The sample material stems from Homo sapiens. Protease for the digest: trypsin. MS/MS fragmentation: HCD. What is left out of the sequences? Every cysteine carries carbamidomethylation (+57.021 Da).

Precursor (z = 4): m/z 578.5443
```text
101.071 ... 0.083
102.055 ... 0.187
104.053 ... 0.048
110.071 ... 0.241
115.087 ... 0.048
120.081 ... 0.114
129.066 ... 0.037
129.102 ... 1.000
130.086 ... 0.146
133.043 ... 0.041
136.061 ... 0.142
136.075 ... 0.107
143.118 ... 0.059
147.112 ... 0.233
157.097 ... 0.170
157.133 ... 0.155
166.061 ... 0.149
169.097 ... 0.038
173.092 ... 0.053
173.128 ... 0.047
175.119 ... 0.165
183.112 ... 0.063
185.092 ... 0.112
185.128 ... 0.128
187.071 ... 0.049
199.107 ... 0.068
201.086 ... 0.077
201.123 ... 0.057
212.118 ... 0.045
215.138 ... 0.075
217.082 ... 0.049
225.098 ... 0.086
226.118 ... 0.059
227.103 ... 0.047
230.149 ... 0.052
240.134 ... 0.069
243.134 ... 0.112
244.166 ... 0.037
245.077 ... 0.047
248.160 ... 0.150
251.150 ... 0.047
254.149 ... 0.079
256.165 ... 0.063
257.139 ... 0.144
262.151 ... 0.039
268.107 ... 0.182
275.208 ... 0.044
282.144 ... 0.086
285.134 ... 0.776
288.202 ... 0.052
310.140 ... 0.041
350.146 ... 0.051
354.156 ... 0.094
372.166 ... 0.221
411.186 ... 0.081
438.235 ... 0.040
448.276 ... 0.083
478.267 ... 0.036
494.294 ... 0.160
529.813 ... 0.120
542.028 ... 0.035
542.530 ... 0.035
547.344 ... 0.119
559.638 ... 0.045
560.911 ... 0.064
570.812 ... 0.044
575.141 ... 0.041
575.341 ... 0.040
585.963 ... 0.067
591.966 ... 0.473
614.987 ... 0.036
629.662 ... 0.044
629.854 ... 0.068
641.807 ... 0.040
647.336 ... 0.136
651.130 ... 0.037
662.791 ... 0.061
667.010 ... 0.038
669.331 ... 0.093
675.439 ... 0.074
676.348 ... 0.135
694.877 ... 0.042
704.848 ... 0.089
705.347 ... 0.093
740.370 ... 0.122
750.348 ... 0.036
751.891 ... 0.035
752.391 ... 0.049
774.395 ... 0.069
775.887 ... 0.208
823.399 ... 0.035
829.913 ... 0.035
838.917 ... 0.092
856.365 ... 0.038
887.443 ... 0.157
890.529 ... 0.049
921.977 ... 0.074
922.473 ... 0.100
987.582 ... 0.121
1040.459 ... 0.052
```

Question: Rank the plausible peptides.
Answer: FHSPPDKDEAEAPSQKVTVTK
Reliability: near certain

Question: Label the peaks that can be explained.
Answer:
ion	m/z
imm Q	101.071
imm E	102.055
imm H	110.071
imm F	120.081
y1-H2O	129.102
y1-NH3	130.086
y1	147.112
y2-H2O	230.149
y2	248.160
a2	257.139
int. SPP	282.144
b2	285.134
int. PPD	310.140
b3-H2O	354.156
b3	372.166
int. PPDK	438.235
y4	448.276
y9²⁺	494.294
y10²⁺	529.813
y5	547.344
y17³⁺	614.987
y12²⁺	629.854
y18³⁺	647.336
b12²⁺	662.791
y6	675.439
y19³⁺	676.348
y14²⁺	751.891
y14²⁺ iso1	752.391
y8	890.529
y17²⁺	921.977
y17²⁺ iso1	922.473
y9	987.582